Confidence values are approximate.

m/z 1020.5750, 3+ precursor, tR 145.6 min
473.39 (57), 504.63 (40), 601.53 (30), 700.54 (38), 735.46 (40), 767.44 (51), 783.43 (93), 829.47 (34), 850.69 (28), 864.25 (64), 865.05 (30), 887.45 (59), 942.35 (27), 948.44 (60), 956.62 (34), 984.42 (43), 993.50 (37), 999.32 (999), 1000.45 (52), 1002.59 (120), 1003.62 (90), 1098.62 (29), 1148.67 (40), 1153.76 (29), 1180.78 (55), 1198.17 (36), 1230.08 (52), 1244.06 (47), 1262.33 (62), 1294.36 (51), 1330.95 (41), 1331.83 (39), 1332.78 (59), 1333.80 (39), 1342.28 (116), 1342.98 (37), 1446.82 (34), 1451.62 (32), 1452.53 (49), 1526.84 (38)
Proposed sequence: [TMT6plex]-M[Oxidation]PSFGVSAPGK[TMT6plex]PSLEASLEVGAPK[TMT6plex]
Match probability: 0.90
Lower-ranked matches: -
Bond coverage: 7 of 23; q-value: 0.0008; From protein: AHNAK nucleoprotein 2 (Ahnak2, A0A7N9VR94); Stretches of unproven order: P2-V6, S7-K11, P12-L18, G21-A22, P23-K24
Annotated peaks:
| m/z | ion |
|---|---|
| 1342.28 | y(23)++ |
| 864.25 | b(6) |
| 473.39 | y(2) |
| 1180.78 | b(19)++ |
| 1230.08 | b(20)++ |
| 767.44 | b(11)++ |
| 1526.84 | y(13) |
| 700.54 | y(5) |
| 829.47 | y(6) |
| 601.53 | y(4) |
| 1098.62 | y(18)++ |

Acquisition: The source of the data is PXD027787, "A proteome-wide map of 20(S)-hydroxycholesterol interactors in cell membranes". Source organism: Mus musculus. Conditions of this sample: strain: NIH3T3; material: cell lysate; extract: biotinylated 20(S)-hydroxycholesterol probe pulldown; method: TMT6plex labelling, real-time search. Proteins were proteolysed with trypsin. The method of fragmentation was CID. Fragment masses are of low resolution, good to about 0.5 m/z.